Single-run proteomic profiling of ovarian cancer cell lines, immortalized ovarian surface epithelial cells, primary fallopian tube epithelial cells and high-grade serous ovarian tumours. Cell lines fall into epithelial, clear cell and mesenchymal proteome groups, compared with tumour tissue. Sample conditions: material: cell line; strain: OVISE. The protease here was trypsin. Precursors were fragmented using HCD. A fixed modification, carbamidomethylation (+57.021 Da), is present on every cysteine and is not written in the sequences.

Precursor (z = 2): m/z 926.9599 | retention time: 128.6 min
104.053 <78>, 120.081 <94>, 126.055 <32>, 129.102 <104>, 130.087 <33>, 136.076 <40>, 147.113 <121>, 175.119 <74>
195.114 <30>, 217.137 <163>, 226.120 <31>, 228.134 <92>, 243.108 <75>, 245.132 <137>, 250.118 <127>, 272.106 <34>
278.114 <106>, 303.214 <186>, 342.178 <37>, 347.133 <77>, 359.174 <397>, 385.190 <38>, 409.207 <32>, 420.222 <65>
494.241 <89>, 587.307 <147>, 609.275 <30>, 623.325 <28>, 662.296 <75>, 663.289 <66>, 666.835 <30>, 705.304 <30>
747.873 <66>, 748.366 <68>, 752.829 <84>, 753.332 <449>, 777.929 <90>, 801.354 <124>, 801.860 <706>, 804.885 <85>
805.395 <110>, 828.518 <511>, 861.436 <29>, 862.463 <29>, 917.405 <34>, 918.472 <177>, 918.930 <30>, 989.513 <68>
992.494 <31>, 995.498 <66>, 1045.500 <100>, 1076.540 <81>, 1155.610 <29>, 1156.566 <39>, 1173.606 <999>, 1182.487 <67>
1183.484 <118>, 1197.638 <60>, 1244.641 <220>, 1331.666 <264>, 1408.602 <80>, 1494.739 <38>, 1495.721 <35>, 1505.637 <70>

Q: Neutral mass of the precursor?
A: M = (m/z − 1.00728) × 2 = 1851.905 Da.

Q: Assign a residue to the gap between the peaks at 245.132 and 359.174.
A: Delta = 114.042; match: asparagine (N) (residue mass 114.043).

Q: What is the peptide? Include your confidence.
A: MLNYSAPSAGGCLLDRK
Reliability: 99%
Runners-up: none in contention

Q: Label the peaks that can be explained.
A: y(11) (1173.606), b(3) (359.174), y(13) (1331.666), y(12) (1244.641), y(2) (303.214), y(8) (918.472), a(2) (217.137), y(11)^2 (587.307), b(2) (245.132), internal-NY-CO (250.118), y(1) (147.113), internal-NY (278.114), y(1)-H2O (129.102), internal-LN (228.134), y(15)^2 (804.885), y(10) (1076.540), Imm-M (104.053), b(6)-H2O (662.296), y(9) (989.513), y(14)^2 (747.873), Imm-Y (136.076), y(11)-NH3 (1156.566), y(14) (1494.739), y(1)-NH3 (130.087), b(5) (609.275), y(16)^2 (861.436)

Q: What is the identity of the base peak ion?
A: m/z 1173.606 is identified as y(11), representing the last 11 residues (PSAGGCLLDRK), charge 1+.

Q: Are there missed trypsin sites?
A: 1 missed, following R16.